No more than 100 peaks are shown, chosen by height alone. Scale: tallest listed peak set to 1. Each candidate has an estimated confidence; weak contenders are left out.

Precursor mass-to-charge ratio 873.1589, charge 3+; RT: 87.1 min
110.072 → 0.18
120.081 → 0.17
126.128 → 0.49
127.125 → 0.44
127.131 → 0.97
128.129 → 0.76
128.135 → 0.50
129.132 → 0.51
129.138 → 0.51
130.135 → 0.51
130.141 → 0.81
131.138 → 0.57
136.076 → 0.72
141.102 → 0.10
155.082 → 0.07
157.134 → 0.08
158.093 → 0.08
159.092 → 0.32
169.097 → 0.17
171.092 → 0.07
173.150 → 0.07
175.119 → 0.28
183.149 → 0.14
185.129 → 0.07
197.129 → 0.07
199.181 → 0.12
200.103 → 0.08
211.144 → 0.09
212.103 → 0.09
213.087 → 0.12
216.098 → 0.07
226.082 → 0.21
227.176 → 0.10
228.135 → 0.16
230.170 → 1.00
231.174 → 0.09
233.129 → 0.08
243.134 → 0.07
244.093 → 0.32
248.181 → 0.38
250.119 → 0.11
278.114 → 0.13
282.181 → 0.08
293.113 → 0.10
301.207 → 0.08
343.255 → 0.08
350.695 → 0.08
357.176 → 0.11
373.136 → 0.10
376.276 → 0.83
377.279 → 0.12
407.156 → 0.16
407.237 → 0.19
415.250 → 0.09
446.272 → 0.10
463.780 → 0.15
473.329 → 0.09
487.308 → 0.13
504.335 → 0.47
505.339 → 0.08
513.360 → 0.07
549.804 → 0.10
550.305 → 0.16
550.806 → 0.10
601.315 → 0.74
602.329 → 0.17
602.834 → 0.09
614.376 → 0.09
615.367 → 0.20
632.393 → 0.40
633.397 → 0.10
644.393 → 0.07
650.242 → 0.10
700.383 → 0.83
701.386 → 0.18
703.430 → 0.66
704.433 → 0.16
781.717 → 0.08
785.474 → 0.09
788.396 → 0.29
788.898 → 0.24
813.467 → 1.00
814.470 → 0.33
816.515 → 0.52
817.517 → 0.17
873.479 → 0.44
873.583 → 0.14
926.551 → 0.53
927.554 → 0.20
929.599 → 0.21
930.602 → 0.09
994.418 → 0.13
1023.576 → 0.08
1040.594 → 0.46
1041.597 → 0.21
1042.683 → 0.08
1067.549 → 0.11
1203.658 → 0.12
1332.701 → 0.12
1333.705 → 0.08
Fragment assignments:
126.128 → reporter
127.125 → reporter
127.131 → reporter
128.129 → reporter
128.135 → reporter
129.132 → reporter
129.138 → reporter
130.135 → reporter
130.141 → reporter
131.138 → reporter
136.076 → imm. Y
157.134 → int(LA-CO)
185.129 → int(LA)
199.181 → int(LL-CO)
200.103 → int(QA)
216.098 → int(EN-CO)
226.082 → int(EN-H2O)
227.176 → int(LL)
228.135 → int(LN)
230.170 → intact tag
231.174 → intact tag M+1
243.134 → int(EL)
244.093 → int(EN)
250.119 → int(NY-CO)
278.114 → int(NY)
293.113 → int(YE)
357.176 → int(NEL)
373.136 → int(ENE)
376.276 → y1
377.279 → y1 M+1
407.156 → int(NYE)
415.250 → b2
487.308 → y2-NH3
504.335 → y2
505.339 → y2 M+1
601.315 → b4
615.367 → y3-NH3
632.393 → y3
633.397 → y3 M+1
700.383 → b5
701.386 → b5 M+1
703.430 → y4
704.433 → y4 M+1
785.474 → a6
813.467 → b6
814.470 → b6 M+1
816.515 → y5
817.517 → y5 M+1
926.551 → b7
927.554 → b7 M+1
929.599 → y6
930.602 → y6 M+1
1023.576 → b8-NH3
1040.594 → b8
1041.597 → b8 M+1
1042.683 → y7
1203.658 → b9
1332.701 → b10
1333.705 → b10 M+1
Suggested sequence: (tmt)-GQADVLLNYENELILAQQK(tmt), probability 99%
Modified residues: a TMT 6/10/11-plex tag on the N-terminus and a TMT 6/10/11-plex tag on K19 | Chemical formula: C111[13C]8H195N27[15N]2O36 | Calculated mass: 2616.4529 Da | Precursor mass error: +0.8 ppm | Bonds covered: 15 of 18 | Measured neutral mass: 2616.455 Da | Residues whose order the peaks leave open: G1-Q2, A3-D4, N11-E12

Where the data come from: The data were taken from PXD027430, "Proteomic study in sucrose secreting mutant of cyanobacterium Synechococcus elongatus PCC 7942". The sample derives from Synechococcus elongatus PCC 7942 = FACHB-805. Experimental condition: strain: PCC 7942. Protease for the digest: trypsin. MS instrument: Q Exactive HF.